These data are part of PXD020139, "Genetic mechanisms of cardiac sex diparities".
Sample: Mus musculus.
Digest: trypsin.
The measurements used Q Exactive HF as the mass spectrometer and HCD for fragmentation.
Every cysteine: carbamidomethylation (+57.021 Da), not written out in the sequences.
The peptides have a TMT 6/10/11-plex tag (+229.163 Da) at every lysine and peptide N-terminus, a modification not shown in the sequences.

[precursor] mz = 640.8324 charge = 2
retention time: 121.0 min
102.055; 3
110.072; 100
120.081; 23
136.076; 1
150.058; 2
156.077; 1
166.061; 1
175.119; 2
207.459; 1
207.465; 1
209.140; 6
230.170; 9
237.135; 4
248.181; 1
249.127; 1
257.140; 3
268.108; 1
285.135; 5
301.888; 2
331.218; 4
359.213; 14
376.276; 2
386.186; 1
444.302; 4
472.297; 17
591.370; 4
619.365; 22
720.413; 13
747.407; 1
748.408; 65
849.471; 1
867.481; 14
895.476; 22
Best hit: ELFEFHVM, 99%
Molecular formula: C58[13C]4H90N11[15N]O15S
Error: +2.2 ppm
Matched intensity: 95%
Cleavages seen: 7 of 7
From protein: Atypical kinase COQ8A, mitochondrial (Coq8a, Q60936)
Neutral mass: 1279.650 Da
Labelled peaks: 150.058 (y(1)), 249.127 (y(2)), 386.186 (y(3)), 359.213 (b(1)), 472.297 (b(2)), 619.365 (b(3)), 748.408 (b(4)), 895.476 (b(5)), 331.218 (a(1)), 444.302 (a(2)), 591.370 (a(3)), 720.413 (a(4)), 867.481 (a(5)), 209.140 (internal-HV-CO), 237.135 (internal-HV), 257.140 (internal-FH-CO), 285.135 (internal-FH), 102.055 (imm. E), 110.072 (imm. H), 120.081 (imm. F), 230.170 (cleaved tag)